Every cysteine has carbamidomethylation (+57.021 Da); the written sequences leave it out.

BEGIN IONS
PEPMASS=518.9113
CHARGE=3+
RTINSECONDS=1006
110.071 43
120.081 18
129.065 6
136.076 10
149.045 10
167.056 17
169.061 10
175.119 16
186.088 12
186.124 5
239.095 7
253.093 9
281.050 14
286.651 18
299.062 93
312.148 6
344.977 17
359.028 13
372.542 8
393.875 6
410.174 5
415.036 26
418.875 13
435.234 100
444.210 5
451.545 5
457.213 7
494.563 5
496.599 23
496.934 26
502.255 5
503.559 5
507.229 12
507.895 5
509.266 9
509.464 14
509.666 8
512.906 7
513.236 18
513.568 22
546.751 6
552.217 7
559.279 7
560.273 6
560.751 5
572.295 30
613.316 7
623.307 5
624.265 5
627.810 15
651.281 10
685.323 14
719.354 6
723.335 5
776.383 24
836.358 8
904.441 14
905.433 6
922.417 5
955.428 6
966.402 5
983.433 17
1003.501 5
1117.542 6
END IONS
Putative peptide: GQN[+0.9840]HNVQGFHPYR
P(correct): 99%
PTMs: deamidation on N3
Cleavages seen: 10 of 12
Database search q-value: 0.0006
Protein: DAZ-associated protein 1 (DAZAP1, Q96EP5)
Protein's organism: Homo sapiens
Fragment matches: 175.119 y1 | 435.234 y3 | 572.295 y4 | 286.651 y4^2+ | 719.354 y5 | 776.383 y6 | 904.441 y7 | 1003.501 y8 | 502.255 y8^2+ | 1117.542 y9 | 559.279 y9^2+ | 627.810 y10^2+ | 418.875 y10^3+ | 685.323 y11^2+ | 186.088 b2 | 552.217 b5 | 651.281 b6 | 836.358 b8 | 983.433 b9 | 560.751 b10^2+ | 444.210 y7-NH3^2+ | 169.061 b2-NH3 | 410.174 b8-NH3^2+ | 966.402 b9-NH3 | 512.906 precursor-H2O^3+ | 513.236 precursor-NH3^3+ | 253.093 int. N[+0.9840]H | 110.071 imm H | 120.081 imm F | 136.076 imm Y | 513.568 precursor-NH3^3+ isotope

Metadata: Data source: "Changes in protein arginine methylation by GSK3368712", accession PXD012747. organism=Homo sapiens. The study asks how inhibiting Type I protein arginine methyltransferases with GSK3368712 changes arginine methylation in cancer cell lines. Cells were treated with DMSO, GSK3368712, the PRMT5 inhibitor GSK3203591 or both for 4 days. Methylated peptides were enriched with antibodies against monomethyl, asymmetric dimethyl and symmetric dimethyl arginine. The proteins had been digested by trypsin. Ions fragmented via HCD.